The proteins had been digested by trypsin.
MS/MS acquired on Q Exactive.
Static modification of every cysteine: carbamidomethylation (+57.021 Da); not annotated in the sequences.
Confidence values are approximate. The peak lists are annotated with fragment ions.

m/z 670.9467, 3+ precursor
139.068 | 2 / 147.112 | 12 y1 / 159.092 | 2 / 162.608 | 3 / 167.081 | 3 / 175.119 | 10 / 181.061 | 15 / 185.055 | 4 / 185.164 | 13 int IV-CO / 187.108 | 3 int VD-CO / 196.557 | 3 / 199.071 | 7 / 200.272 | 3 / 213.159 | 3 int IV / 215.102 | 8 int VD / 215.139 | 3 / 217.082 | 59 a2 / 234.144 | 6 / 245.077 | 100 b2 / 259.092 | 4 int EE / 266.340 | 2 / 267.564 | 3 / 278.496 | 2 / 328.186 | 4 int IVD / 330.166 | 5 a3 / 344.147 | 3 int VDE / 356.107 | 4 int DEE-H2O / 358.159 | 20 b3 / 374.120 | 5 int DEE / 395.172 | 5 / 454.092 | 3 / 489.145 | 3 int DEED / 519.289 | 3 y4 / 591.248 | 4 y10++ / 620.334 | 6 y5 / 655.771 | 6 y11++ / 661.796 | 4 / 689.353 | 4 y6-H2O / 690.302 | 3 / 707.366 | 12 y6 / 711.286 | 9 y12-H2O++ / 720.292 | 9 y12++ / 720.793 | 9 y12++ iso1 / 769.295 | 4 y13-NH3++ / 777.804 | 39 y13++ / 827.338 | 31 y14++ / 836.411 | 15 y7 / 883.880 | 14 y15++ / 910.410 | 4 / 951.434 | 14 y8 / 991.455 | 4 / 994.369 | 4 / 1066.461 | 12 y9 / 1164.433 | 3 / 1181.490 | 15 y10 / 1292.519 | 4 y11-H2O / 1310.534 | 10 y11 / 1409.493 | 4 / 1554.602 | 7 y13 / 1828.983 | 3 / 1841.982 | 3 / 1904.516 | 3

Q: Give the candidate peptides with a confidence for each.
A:
  DEIVDEEDDDESTRTDK - confident, 99%

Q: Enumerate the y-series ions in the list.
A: y1, y4, y5, y6, y7, y8, y9, y10, y11, y12, y13, y14 and y15.

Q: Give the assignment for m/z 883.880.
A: The peak at m/z 883.880 is y15++: the last 15 residues (IVDEEDDDESTRTDK), charge 2+.

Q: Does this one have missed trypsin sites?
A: The peptide has 1, after R14.

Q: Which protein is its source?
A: Endoplasmin (HSP90B1, A0A671XH81), residues 788 to 804; the same sequence is also encoded elsewhere (other genes: 1).